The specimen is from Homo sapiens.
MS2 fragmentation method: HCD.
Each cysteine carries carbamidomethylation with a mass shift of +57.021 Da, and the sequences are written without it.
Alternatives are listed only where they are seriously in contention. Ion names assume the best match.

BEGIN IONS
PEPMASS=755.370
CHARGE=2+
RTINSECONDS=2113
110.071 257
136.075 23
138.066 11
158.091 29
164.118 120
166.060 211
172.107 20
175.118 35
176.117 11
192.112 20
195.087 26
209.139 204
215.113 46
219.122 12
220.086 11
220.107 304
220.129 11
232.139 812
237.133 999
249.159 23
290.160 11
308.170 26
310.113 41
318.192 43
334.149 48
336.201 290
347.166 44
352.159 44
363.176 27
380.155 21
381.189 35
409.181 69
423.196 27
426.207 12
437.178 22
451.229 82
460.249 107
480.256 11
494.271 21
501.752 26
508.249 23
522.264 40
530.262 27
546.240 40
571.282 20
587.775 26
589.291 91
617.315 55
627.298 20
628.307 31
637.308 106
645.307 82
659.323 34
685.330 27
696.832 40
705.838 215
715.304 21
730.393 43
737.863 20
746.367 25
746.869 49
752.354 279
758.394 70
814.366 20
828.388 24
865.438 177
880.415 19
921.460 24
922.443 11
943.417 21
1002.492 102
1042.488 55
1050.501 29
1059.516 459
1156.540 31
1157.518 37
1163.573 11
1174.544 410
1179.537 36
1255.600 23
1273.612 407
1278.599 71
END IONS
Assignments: imm(H) at 110.071, imm(Y) at 136.075, y1-NH3 at 158.091, y1 at 175.118, int GH at 195.087, a2 at 209.139, y2-NH3 at 215.113, b2-H2O at 219.122, y2 at 232.139, b2 at 237.133, int GHL at 308.170, int DGH at 310.113, b3-H2O at 318.192, b3 at 336.201, y3 at 347.166, int HVD at 352.159, int HVDG at 409.181, int DGHL at 423.196, b4 at 451.229, y4 at 460.249, a5 at 480.256, y8(2+) at 501.752, b5 at 508.249, y9(2+) at 530.262, y5-H2O at 571.282, y10(2+) at 587.775, y5 at 589.291, a6 at 617.315, b6-H2O at 627.298, y11-H2O(2+) at 628.307, y11(2+) at 637.308, b6 at 645.307, y12-H2O(2+) at 696.832, y12(2+) at 705.838, a7 at 730.393, precursor-H2O(2+) at 746.367, y6 at 752.354, b7 at 758.394, y7 at 865.438, b8 at 921.460, y8 at 1002.492, y9-NH3 at 1042.488, b9 at 1050.501, y9 at 1059.516, y10-H2O at 1156.540, y10-NH3 at 1157.518, b10 at 1163.573, y10 at 1174.544, y11-H2O at 1255.600, y11 at 1273.612, b11 at 1278.599
Match: VHVDGHLYELDGR
Confidence: very strong, 99%
Modifications: none; Molecular formula: C66H100N20O21; Bonds covered: 12 of 12; From protein: Ubiquitin carboxyl-terminal hydrolase isozyme L3 (UCHL3, P15374); Protein positions: 174-186; Neutral mass: 1508.725 Da